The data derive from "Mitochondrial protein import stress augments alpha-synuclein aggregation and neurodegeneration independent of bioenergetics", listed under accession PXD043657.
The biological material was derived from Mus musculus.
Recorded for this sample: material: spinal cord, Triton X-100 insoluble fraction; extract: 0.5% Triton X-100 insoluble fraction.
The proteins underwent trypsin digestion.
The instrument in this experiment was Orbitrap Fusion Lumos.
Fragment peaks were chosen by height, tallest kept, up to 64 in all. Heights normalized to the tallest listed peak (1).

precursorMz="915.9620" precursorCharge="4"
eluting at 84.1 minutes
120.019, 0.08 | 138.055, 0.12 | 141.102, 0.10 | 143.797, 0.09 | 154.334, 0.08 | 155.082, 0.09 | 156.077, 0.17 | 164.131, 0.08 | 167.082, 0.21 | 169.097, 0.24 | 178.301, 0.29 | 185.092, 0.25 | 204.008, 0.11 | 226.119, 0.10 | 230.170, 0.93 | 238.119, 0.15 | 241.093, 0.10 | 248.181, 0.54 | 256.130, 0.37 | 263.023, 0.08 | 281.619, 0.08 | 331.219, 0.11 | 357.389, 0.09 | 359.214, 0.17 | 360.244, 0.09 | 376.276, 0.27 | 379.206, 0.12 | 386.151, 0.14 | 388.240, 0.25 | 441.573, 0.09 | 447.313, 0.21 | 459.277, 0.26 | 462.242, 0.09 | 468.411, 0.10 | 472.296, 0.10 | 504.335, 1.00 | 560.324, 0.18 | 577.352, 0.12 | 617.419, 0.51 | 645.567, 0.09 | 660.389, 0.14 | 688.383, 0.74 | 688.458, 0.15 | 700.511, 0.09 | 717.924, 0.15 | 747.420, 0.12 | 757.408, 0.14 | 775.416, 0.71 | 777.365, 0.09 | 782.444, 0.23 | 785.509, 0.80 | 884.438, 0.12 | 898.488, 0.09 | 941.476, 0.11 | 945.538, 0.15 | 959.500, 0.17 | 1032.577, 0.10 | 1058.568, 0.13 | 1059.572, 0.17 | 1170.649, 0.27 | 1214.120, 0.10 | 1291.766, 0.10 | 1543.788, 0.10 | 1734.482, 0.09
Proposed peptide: (tmt)-SAATQSPSVSSSSSGAEPSALGGGGGSPGAC(cam)PALGAK(tmt)
Certainty: 0.90
Competing matches: none
Modified residues: a TMT 6/10/11-plex tag on the N-terminus, carbamidomethylation on C31 and a TMT 6/10/11-plex tag on K37
Chemical formula: C145[13C]8H252N42[15N]2O57S
Theoretical neutral mass: 3659.8103 Da
Source protein: Reticulon-3 (Rtn3, Q9ES97)
Location: 5-41
Taxon: Mus musculus
Peptide ends: one end was not made by the enzyme
Residues the ladder does not order: S1-A2, P7-S8, S10-S27, P28-A30
Peaks accounted for:
376.276,y1
447.313,y2
504.335,y3
617.419,y4
688.458,y5
785.509,y6
945.538,y7
1170.649,y10
388.240,b2
459.277,b3
560.324,b4
688.383,b5
775.416,b6
959.500,b8
1058.568,b9
757.408,b6-H2O
360.244,a2
660.389,a5
747.420,a6
141.102,internal-PA-CO
155.082,internal-PG
167.082,internal-SP-H2O
169.097,internal-PA
185.092,internal-SP
226.119,internal-PGA
238.119,internal-PSA-H2O
256.130,internal-PSA
386.151,internal-PGAC(cam)
230.170,cleaved tag